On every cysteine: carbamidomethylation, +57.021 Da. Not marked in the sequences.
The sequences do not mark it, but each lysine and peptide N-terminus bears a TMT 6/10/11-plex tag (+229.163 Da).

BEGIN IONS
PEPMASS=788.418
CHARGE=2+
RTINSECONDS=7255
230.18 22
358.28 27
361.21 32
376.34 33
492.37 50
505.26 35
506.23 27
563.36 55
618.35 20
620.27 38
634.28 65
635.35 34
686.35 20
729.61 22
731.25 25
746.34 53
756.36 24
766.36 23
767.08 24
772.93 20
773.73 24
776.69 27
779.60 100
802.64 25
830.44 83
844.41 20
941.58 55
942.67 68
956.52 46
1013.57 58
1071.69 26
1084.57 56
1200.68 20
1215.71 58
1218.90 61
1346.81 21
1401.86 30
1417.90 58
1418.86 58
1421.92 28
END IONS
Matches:
#1 MMAGPIPTLMER 0.99
PTMs: only the fixed ones | Theoretical neutral mass: 1574.8186 Da | Matched intensity: 42% | Backbone bonds with an ion: 6 of 11 | From protein: Phosphatidylinositol N-acetylglucosaminyltransferase subunit A (PAPYR_3416, A0ABQ8UMI8) | Protein positions: 470-481 | Measured neutral mass: 1574.821 Da | Residues whose order the peaks leave open: P5-I6, P7-E11
Assigned peaks: 746.34: y6, 956.52: y8 +PI, 1013.57: y9 +G, 1084.57: y10 +A, 1215.71: y11 +M, 361.21: b1 +M, 492.37: b2 +M, 563.36: b3 +A, 620.27: b4 +G, 830.44: b6 +PI, 1401.86: b11, 779.60: p-H2O^2

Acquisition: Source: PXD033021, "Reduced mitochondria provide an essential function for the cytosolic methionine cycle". Derived from Paratrimastix pyriformis. The sample: material: cells; tmt channels: differential centrifugation subcellular fractions (LOPIT). Digestion: trypsin. The mass spectrometer used was Orbitrap Fusion, with CID as the fragmentation method. Fragment m/z values are accurate only to about 0.5.